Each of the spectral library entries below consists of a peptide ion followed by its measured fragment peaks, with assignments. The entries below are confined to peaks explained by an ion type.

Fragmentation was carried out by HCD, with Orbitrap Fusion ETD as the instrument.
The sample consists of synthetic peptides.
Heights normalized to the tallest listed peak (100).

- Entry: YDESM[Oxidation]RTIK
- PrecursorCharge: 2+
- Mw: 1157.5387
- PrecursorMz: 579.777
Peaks
x=129.102 y=6 <y_1-H2O>
x=130.086 y=7 <y_1-NH3>
x=136.076 y=24 <immonium Y>
x=147.113 y=15 <y_1>
x=245.077 y=2 <internal DE>
x=251.102 y=10 <a_2>
x=260.196 y=3 <y_2>
x=279.097 y=18 <b_2>
x=361.244 y=2 <y_3>
x=376.209 y=2 <y_6++>
x=408.139 y=4 <b_3>
x=408.732 y=9 <y_7-CH4SO++>
x=431.725 y=4 <y_7-H2O++>
x=440.731 y=23 <y_7++>
x=441.174 y=3 <b_7-H2O++>
x=450.183 y=3 <b_7++>
x=466.246 y=5 <y_8-CH4SO++>
x=489.239 y=1 <y_8-H2O++>
x=498.246 y=13 <y_8++>
x=517.342 y=2 <y_4>
x=547.778 y=100 <parent-CH4SO++>
x=570.772 y=13 <parent-H2O++>
x=600.380 y=2 <y_5-CH4SO>
x=664.380 y=2 <y_5>
x=687.413 y=6 <y_6-CH4SO>
x=751.412 y=8 <y_6>
x=752.425 y=2 <y_6 isotope>
x=816.458 y=8 <y_7-CH4SO>
x=835.355 y=2 <b_7-CH4SO>
x=862.450 y=1 <y_7-H2O>
x=880.456 y=9 <y_7>
x=899.358 y=4 <b_7>
x=931.488 y=5 <y_8-CH4SO>
x=948.446 y=5 <b_8-CH4SO>
x=977.463 y=1 <y_8-H2O>
x=984.451 y=3 <a_8>
x=995.483 y=8 <y_8>
x=1012.440 y=10 <b_8>
END
Reliability: 99%